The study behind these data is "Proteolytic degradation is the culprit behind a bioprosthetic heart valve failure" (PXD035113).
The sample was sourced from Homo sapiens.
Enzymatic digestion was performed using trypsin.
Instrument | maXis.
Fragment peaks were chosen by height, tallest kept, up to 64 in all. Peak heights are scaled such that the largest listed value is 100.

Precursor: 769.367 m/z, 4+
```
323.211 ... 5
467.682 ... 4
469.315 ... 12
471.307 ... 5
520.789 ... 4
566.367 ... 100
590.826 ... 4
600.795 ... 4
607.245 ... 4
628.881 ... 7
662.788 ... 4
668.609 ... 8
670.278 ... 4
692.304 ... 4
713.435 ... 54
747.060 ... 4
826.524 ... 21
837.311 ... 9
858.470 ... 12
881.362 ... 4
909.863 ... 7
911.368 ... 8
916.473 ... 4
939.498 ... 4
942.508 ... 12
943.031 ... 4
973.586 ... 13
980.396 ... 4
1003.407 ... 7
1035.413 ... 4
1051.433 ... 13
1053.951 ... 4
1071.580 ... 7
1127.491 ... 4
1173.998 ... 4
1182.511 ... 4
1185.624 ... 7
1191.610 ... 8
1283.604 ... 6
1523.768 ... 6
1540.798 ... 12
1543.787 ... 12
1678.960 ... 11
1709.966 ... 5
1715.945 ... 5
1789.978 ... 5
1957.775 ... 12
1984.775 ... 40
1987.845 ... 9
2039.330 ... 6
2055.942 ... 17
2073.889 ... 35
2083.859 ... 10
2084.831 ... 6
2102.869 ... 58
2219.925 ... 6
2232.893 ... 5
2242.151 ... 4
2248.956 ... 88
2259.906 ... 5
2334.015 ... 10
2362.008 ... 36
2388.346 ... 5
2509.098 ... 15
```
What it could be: no peptide assigned